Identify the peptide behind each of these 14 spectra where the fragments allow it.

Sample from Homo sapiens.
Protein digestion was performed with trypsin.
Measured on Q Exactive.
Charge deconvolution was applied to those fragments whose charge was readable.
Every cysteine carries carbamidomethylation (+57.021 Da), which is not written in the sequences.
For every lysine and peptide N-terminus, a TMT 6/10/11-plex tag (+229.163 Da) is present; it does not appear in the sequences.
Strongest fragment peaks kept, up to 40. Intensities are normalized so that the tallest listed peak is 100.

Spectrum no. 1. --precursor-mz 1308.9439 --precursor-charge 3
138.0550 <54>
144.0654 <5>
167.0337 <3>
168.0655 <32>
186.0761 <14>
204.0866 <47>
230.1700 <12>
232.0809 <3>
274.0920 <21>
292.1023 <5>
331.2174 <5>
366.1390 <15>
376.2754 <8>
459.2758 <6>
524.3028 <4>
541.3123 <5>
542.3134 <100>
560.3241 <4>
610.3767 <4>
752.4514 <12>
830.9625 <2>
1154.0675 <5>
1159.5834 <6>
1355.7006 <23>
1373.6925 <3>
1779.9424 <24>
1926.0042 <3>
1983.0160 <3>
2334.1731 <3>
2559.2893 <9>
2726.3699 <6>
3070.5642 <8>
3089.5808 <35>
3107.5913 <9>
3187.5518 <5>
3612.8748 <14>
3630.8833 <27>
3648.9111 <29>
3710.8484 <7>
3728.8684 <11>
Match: TQT(+79.97)PPVS(+79.97)PAPQPTEERLPSS(+79.97)PVYEDAASFK
ID confidence: 0.70
Competing matches: TQT(+79.97)PPVS(+79.97)PAPQPTEERLPS(+79.97)SPVYEDAASFK, probability 0.10; TQT(+79.97)PPVS(+79.97)PAPQPT(+79.97)EERLPSSPVYEDAASFK, probability 0.05
Precursor neutral mass: 3923.810 Da
What each peak is (first sequence):
230.17 → whole tag
331.22 → b1
376.28 → y1
459.28 → b2
542.31 → b3-H3PO4
610.38 → y3
752.45 → y5
1159.58 → y8
1355.70 → y10
2334.17 → y19-H3PO4
2559.29 → y21-H3PO4
3187.55 → y27-H3PO4

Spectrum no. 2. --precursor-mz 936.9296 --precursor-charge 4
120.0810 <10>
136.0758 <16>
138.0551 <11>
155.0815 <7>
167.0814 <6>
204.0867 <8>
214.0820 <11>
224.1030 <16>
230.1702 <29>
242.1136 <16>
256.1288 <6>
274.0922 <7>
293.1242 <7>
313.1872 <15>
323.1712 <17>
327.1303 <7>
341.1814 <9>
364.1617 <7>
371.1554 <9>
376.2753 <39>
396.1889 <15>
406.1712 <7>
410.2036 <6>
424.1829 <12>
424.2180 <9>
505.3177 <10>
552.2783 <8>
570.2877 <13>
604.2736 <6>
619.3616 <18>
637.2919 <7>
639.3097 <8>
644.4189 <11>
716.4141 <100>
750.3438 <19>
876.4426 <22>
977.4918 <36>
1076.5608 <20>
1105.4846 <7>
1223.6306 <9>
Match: no reliable match
Precursor neutral mass: 3743.689 Da

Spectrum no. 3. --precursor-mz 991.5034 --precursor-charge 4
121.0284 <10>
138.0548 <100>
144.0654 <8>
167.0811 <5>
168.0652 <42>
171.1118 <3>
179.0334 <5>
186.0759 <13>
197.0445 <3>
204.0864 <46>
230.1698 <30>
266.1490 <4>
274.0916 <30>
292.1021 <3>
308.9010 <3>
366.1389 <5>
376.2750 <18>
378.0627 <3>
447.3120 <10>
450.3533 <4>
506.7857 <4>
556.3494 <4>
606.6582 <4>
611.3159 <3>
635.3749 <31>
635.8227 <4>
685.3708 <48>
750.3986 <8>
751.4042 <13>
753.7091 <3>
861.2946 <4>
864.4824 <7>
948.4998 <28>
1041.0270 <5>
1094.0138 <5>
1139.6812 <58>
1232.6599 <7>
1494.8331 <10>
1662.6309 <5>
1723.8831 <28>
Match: VSGPDPKPGSNCS(+79.97)PAQSVLSEVPSVPTN(+0.98)GMAK
ID confidence: 0.90
Competing matches: n/a
Share of listed intensity explained: 44%
Bond coverage: 8 of 31
Precursor neutral mass: 3961.984 Da
What each peak is:
230.17 → whole tag
376.28 → y1
447.31 → y2
635.37 → y4
685.37 → b5
750.40 → y5
948.50 → y7
1094.01 → b17-H2O(2+)
1139.68 → b7
1494.83 → b11
1723.88 → b13-H3PO4

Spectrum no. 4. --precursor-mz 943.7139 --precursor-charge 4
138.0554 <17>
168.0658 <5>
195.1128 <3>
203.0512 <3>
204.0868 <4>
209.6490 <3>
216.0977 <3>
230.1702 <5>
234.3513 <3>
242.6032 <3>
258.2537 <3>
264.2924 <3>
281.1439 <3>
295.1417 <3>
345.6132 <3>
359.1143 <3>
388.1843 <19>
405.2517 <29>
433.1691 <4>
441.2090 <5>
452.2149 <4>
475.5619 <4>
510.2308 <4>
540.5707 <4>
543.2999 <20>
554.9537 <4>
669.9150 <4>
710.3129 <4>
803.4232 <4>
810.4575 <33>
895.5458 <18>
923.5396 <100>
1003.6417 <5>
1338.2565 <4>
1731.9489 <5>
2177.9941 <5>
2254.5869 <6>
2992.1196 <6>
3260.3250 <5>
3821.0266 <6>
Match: SPEPLGLPQSQSAQALTPPPIPNGSAPEGPAS(+79.97)PGSQ picked at isotope +1
ID confidence: 0.25
Competing matches: SPEPLGLPQSQSAQALT(+79.97)PPPIPNGSAPEGPASPGSQ picked at isotope +1, probability 0.20; SPEPLGLPQSQSAQALTPPPIPNGS(+79.97)APEGPASPGSQ picked at isotope +1, probability 0.10
Precursor neutral mass: 3770.826 Da (M+1 peak)
What each peak is (first sequence):
195.11 → internal PP
216.10 → y2-H2O
230.17 → whole tag
388.18 → y4
405.25 → internal PPPI
441.21 → internal PQSQ
452.21 → internal PEGPA
543.30 → b3
810.46 → b6
895.55 → a7
923.54 → b7

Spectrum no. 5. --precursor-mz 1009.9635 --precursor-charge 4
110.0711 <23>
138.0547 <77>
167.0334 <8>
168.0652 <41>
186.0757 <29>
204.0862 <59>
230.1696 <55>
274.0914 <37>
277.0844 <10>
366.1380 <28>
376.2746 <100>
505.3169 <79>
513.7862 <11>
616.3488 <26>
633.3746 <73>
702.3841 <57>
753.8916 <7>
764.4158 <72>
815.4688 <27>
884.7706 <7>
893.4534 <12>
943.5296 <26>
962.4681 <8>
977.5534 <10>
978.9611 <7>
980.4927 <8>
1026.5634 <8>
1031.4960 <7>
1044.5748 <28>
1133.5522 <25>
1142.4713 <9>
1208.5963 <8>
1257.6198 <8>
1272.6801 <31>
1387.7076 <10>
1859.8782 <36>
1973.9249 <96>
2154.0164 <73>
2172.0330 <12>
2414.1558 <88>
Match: LTEELQTVENGYHDNPT(+79.97)LEVM(+15.99)ETSSEMQEK picked at isotope +1
ID confidence: 0.25
Competing matches: LTEELQTVENGYHDNPTLEVM(+15.99)ET(+79.97)SSEMQEK picked at isotope +1, probability 0.15; LTEELQTVENGYHDNPTLEVM(+15.99)ETS(+79.97)SEMQEK picked at isotope +1, probability 0.15; LTEELQTVENGY(+79.97)HDNPTLEVM(+15.99)ETSSEMQEK picked at isotope +1, probability 0.10
Precursor neutral mass: 4035.825 Da (M+1 peak)
What each peak is (first sequence):
110.07 → immonium H
230.17 → whole tag
277.08 → internal M(+15.99)E
376.27 → y1
505.32 → y2
616.35 → y3-NH3
633.37 → y3
702.38 → b4
764.42 → y4
815.47 → b5
893.45 → y5
943.53 → b6
980.49 → y6
1026.56 → b7-H2O
1044.57 → b7
1133.55 → b18-H3PO4(2+)
1272.68 → b9

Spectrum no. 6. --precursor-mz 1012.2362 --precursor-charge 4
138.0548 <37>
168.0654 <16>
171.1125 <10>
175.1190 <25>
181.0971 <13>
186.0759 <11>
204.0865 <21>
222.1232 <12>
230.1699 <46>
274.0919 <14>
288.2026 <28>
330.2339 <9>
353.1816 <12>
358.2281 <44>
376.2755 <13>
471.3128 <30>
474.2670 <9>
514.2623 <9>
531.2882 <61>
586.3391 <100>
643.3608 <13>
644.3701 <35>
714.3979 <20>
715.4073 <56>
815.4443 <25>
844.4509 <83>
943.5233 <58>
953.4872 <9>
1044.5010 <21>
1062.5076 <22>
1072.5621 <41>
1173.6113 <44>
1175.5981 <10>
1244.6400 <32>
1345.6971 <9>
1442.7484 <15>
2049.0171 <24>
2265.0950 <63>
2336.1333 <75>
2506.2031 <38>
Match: QIN(+0.98)GAT(+79.97)CSIEEEKESEASTPTATEVEALGGELR
ID confidence: 0.90
Competing matches: n/a
Share of listed intensity explained: 69%
Bond coverage: 18 of 32
Precursor neutral mass: 4044.916 Da
What each peak is:
171.11 → internal LG
175.12 → y1
230.17 → whole tag
288.20 → y2
330.23 → a1
358.23 → b1
471.31 → b2
474.27 → y4
514.26 → y5-NH3
531.29 → y5
586.34 → b3
643.36 → b4
644.37 → y6
714.40 → b5
715.41 → y7
844.45 → y8
943.52 → y9
1044.50 → b8-H3PO4
1072.56 → y10
1173.61 → y11
1244.64 → y12
1345.70 → y13
1442.75 → y14
2506.20 → b19-H3PO4

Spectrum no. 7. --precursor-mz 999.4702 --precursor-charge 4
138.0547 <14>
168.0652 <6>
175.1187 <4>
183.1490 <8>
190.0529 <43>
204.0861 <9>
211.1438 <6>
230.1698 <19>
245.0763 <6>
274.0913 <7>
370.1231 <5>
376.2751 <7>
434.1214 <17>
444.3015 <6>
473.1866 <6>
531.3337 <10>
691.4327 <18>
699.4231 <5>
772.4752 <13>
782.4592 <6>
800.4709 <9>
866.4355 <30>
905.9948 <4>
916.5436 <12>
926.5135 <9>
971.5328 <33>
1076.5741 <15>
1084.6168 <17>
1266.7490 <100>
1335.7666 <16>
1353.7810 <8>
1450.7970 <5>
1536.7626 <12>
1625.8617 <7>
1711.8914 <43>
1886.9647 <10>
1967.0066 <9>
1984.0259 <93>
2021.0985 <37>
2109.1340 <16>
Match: ITSVS(+79.97)TGNLCTEEQT(+79.97)PPPRPEAYPIPTQTYTR picked at isotope +1
ID confidence: 0.55
Competing matches: ITSVST(+79.97)GNLCTEEQT(+79.97)PPPRPEAYPIPTQTYTR picked at isotope +1, probability 0.15; ITSVS(+79.97)TGNLCT(+79.97)EEQTPPPRPEAYPIPTQTYTR picked at isotope +1, probability 0.10
Precursor neutral mass: 3993.852 Da (M+1 peak)
What each peak is (first sequence):
175.12 → y1
230.17 → whole tag
444.30 → b2
531.33 → b3
699.42 → b5-H3PO4
800.47 → b6-H3PO4
866.44 → y7
971.53 → b8-H3PO4
1076.57 → y9
1084.62 → b9-H3PO4
1536.76 → y13
1886.96 → y16
1967.01 → y17-NH3
1984.03 → y17

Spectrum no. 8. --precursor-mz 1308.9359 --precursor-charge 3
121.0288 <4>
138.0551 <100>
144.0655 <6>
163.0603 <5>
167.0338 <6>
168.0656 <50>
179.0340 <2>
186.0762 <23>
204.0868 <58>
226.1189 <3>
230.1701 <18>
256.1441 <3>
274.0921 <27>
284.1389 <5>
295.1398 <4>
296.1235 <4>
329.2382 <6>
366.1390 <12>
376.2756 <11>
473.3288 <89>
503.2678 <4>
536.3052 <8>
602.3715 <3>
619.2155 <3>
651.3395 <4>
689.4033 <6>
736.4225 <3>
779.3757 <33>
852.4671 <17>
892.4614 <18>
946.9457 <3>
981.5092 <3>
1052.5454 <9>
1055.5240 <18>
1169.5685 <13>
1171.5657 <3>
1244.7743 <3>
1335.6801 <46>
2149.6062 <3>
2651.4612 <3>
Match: SEGFELYNNSTQNGSPES(+79.97)PQLPWAEYSEPK picked at isotope +1
ID confidence: 0.30
Competing matches: SEGFELYNNSTQNGS(+79.97)PESPQLPWAEYSEPK picked at isotope +1, probability 0.25; SEGFELYNNS(+79.97)TQN(+0.98)GSPESPQLPWAEYSEPK, probability 0.20; SEGFELYNNS(+79.97)TQNGSPESPQLPWAEYSEPK picked at isotope +1, probability 0.05
Precursor neutral mass: 3923.786 Da (M+1 peak)
What each peak is (first sequence):
226.12 → internal PQ
230.17 → whole tag
256.14 → internal PW-CO
284.14 → internal PW
376.28 → y1
473.33 → y2
503.27 → b3
602.37 → y3
619.22 → internal PES(+79.97)PQ
689.40 → y4
779.38 → b5
852.47 → y5
892.46 → b6
981.51 → y6
1052.55 → y7
1055.52 → b7
1169.57 → b8
1335.68 → y9

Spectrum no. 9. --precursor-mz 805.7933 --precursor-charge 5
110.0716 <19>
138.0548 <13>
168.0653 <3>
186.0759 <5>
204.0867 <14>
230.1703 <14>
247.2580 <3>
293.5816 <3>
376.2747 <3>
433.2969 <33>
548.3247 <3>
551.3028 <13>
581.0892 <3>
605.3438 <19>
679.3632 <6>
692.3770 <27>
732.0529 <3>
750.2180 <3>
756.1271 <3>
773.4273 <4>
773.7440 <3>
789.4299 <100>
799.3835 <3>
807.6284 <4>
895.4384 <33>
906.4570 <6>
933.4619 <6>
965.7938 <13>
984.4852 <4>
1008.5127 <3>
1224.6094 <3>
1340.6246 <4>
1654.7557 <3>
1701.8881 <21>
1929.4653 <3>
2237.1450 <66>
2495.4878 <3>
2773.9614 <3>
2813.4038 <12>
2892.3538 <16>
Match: YSAQTDITDDSLDRKS(+79.97)PASSFSHSTPSGN(+0.98)GK
ID confidence: 0.90
Competing matches: n/a
Share of listed intensity explained: 71%
Bond coverage: 12 of 30
Precursor neutral mass: 4023.930 Da
What each peak is:
110.07 → immonium H
230.17 → whole tag
376.27 → y1
433.30 → y2
548.32 → y3
551.30 → b3
605.34 → y4
679.36 → b4
692.38 → y5
789.43 → y6
895.44 → b6
1008.51 → b7
1224.61 → b9
1654.76 → b13
2237.15 → b16-H3PO4
2813.40 → b22-H3PO4

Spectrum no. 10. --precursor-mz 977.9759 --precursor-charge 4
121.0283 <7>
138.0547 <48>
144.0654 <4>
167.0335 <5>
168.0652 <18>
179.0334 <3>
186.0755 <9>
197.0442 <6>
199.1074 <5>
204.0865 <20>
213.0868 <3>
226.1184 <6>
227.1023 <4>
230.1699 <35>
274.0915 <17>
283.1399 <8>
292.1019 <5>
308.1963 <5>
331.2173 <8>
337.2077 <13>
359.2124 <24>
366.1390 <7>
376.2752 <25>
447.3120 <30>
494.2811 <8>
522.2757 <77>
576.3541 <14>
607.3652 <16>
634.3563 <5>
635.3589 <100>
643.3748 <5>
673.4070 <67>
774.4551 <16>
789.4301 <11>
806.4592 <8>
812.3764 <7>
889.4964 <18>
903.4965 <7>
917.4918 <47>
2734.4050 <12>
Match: EYIPGQPPLSQSSDSS(+79.97)PTRNSEPAGLETPEAK picked at isotope +1
ID confidence: 0.35
Competing matches: EYIPGQPPLSQSSDSSPTRNS(+79.97)EPAGLETPEAK picked at isotope +1, probability 0.10; EYIPGQPPLS(+79.97)QSSDSSPTRNSEPAGLETPEAK picked at isotope +1, probability 0.10; EYIPGQPPLSQSSDS(+79.97)SPTRNSEPAGLETPEAK picked at isotope +1, probability 0.10
Precursor neutral mass: 3907.874 Da (M+1 peak)
What each peak is (first sequence):
199.11 → internal PT
226.12 → internal QP
227.10 → internal EP
230.17 → whole tag
283.14 → internal PGQ
308.20 → internal PPL
331.22 → a1
337.21 → y4(2+)
359.21 → b1
376.28 → y1
447.31 → y2
494.28 → a2
522.28 → b2
576.35 → y3
607.37 → a3
635.36 → b3
673.41 → y4
774.46 → y5
789.43 → b5
889.50 → a6
903.50 → y6
917.49 → b6

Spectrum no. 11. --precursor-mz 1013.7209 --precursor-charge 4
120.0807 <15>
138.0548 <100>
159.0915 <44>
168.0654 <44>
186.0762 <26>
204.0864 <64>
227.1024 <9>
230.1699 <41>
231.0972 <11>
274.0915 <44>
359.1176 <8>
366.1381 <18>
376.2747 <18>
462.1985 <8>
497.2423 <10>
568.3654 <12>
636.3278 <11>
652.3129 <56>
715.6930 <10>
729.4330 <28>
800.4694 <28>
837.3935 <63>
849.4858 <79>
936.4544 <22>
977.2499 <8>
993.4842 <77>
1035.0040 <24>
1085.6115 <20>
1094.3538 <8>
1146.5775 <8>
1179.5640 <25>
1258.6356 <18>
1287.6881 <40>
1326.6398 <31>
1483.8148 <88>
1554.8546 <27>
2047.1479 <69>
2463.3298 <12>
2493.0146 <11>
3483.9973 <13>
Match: GSY(+79.97)NGQVGWFPSNYVTEEGDSPLGDHVGSLSEK picked at isotope +1
ID confidence: 0.30
Competing matches: n/a
Precursor neutral mass: 4050.854 Da (M+1 peak)
What each peak is:
120.08 → immonium F
159.09 → immonium W
230.17 → whole tag
376.27 → y1
849.49 → y6
1035.00 → y18-NH3(2+)
1085.61 → y8
1554.85 → y13

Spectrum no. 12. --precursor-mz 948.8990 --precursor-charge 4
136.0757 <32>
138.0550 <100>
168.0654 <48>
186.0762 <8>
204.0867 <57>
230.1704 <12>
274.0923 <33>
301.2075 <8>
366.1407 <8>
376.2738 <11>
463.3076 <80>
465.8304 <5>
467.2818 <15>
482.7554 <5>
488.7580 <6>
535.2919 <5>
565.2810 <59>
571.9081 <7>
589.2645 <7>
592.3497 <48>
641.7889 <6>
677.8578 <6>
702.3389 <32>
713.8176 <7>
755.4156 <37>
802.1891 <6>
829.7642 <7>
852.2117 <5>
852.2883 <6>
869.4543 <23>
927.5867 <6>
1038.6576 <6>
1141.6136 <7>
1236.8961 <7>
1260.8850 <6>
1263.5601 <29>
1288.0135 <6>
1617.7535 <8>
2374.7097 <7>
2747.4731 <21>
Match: GYNHGQGSYSYSNSYNS(+79.97)PGGGGGSDYNYESK picked at isotope +1
ID confidence: 0.20
Competing matches: GYNHGQGSYSYS(+79.97)NSYNSPGGGGGSDYNYESK picked at isotope +1, probability 0.05; GYNHGQGSYSYSNS(+79.97)YNSPGGGGGSDYNYESK picked at isotope +1, probability 0.05
Precursor neutral mass: 3791.567 Da (M+1 peak)
What each peak is (first sequence):
136.08 → immonium Y
230.17 → whole tag
376.27 → y1
463.31 → y2
592.35 → y3
713.82 → b11-NH3(2+)
755.42 → y4
869.45 → y5
1263.56 → b10-NH3

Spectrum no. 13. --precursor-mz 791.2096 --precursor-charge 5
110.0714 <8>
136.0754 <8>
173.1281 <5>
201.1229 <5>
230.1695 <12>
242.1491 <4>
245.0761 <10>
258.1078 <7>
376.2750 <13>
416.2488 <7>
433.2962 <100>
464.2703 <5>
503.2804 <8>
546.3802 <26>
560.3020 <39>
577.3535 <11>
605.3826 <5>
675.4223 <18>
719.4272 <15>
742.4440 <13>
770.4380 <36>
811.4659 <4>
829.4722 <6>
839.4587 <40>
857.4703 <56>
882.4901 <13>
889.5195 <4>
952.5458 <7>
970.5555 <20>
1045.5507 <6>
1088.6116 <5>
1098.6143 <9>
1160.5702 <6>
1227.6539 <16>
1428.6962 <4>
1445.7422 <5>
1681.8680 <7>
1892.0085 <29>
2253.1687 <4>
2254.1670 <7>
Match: no confident match
Precursor neutral mass: 3951.012 Da

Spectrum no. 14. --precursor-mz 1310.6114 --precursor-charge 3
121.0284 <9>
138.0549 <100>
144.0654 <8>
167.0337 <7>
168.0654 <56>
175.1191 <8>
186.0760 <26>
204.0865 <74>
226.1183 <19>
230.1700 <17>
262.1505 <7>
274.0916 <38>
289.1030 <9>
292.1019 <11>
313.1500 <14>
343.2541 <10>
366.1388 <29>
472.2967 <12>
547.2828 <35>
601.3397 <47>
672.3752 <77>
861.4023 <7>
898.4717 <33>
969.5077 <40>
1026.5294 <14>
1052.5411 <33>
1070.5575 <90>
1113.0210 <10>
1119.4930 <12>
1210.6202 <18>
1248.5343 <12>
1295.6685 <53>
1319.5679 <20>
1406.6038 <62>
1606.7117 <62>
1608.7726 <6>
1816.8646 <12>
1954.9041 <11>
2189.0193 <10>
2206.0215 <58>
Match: IEEAPEATPQPSQPGPSS(+79.97)PISLSAEEENAEGEVSR picked at isotope +1
ID confidence: 0.70
Competing matches: IEEAPEATPQPSQPGPS(+79.97)SPISLSAEEENAEGEVSR picked at isotope +1, probability 0.15; IEEAPEATPQPS(+79.97)QPGPSSPISLSAEEENAEGEVSR picked at isotope +1, probability 0.15
Precursor neutral mass: 3928.812 Da (M+1 peak)
What each peak is (first sequence):
175.12 → y1
226.12 → internal PQ
230.17 → whole tag
262.15 → y2
313.15 → internal QPS
343.25 → b1
472.30 → b2
547.28 → y5
601.34 → b3
672.38 → b4
861.40 → y8
898.47 → b6
969.51 → b7
1052.54 → b8-H2O
1070.56 → b8
1119.49 → y10
1248.53 → y11
1295.67 → b10
1319.57 → y12
1406.60 → y13
1606.71 → y15
1816.86 → y17